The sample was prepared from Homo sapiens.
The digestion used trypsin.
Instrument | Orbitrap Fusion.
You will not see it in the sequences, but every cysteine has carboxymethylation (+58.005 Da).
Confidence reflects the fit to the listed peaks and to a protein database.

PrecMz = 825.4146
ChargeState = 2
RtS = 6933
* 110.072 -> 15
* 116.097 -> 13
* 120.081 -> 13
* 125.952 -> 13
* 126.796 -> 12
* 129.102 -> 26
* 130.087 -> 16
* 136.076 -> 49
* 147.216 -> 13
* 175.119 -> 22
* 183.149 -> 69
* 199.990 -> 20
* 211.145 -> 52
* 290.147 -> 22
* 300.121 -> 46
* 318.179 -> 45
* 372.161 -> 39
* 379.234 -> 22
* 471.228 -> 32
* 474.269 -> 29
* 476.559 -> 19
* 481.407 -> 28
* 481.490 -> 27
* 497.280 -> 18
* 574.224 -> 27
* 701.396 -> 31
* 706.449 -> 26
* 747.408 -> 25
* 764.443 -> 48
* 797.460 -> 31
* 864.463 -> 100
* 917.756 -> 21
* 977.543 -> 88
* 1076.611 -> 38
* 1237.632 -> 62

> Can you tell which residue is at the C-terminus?
Lysine, K.

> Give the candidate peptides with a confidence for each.
SDPICVLYVQGVGNK
Match probability: 0.99

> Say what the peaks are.
318.179 y3, 474.269 y5, 701.396 y7, 864.463 y8, 977.543 y9, 1076.611 y10, 1237.632 y11, 300.121 b3, 574.224 b5, 129.102 y1-H2O, 130.087 y1-NH3, 183.149 int PI-CO, 211.145 int PI, 372.161 int PIC, 471.228 int PICV, 136.076 Y immonium

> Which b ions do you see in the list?
b3 and b5.

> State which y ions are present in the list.
y3, y5, y7, y8, y9, y10 and y11.